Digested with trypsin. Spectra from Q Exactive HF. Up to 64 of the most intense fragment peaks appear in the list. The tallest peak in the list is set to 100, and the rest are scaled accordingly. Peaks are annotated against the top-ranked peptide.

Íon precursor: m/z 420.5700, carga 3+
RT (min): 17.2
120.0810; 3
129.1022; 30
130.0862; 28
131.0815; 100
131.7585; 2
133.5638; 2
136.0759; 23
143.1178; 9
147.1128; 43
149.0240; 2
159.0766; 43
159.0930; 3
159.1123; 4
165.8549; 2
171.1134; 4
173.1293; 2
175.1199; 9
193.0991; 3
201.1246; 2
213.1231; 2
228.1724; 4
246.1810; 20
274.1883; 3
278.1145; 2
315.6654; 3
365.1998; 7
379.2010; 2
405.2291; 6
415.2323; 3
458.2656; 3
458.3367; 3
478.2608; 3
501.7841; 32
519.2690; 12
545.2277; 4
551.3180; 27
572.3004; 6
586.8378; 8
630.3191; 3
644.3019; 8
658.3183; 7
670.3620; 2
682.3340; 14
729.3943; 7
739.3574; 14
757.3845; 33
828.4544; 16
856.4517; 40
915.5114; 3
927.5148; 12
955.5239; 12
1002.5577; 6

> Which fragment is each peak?
ion	m/z
y1-18	129.1022
y1-17	130.0862
a2	131.0815
int AV-28	143.1178
y1	147.1128
b2	159.0766
int AV	171.1134
y3^2	173.1293
y2-18	228.1724
y2	246.1810
y8^2	458.2656
y4	458.3367
y9^2	501.7841
y10^2	551.3180
y11^2	586.8378
y9	1002.5577

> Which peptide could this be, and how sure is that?
SAVSGERDIVVK
Conf.: 99%

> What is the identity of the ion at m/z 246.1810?
m/z 246.1810 is identified as y2, representing the last 2 residues (VK), charge 1+.

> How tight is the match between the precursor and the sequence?
Against the calculated m/z of 420.5700, the error is 0.0 ppm.

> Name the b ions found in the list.
b2.

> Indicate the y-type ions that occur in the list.
y1, y2, y3, y4, y8, y9, y10 and y11.